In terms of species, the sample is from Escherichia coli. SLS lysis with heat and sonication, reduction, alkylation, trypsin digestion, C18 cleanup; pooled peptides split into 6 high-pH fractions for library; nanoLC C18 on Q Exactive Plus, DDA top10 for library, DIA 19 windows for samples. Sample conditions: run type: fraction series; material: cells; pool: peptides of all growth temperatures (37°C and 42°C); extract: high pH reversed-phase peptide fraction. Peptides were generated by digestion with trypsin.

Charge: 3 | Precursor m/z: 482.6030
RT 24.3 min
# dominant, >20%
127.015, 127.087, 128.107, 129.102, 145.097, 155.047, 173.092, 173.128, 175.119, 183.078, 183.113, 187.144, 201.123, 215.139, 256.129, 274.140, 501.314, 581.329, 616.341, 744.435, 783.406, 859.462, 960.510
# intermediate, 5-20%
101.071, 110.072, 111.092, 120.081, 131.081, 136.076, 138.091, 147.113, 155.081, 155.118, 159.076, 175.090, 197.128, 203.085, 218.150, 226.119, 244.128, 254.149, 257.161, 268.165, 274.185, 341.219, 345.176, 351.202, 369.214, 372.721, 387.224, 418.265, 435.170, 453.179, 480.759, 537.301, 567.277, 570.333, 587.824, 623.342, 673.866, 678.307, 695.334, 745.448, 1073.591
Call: VTATITDKN[+0.9840]GAVVR (very high)
Modifications: deamidation on N9; Theoretical neutral mass: 1444.7886 Da; Precursor mass error: -1.0 ppm; Bonds covered: 11 of 13; Organism: Escherichia coli; Residues whose order the peaks leave open: G10-V12
Peaks accounted for: 173.128 = a2, 175.119 = y1, 183.113 = b2-H2O, 201.123 = b2, 254.149 = b3-H2O, 256.129 = internal TAT-H2O, 257.161 = y2-NH3, 274.140 = internal TAT, 274.185 = y2, 345.176 = internal TDK, 372.721 = y7++, 387.224 = internal TATI, 480.759 = y9++, 501.314 = y5, 537.301 = y10++, 587.824 = y11++, 616.341 = y6, 623.342 = y12++, 673.866 = y13++, 744.435 = y7, 859.462 = y8, 960.510 = y9, 1073.591 = y10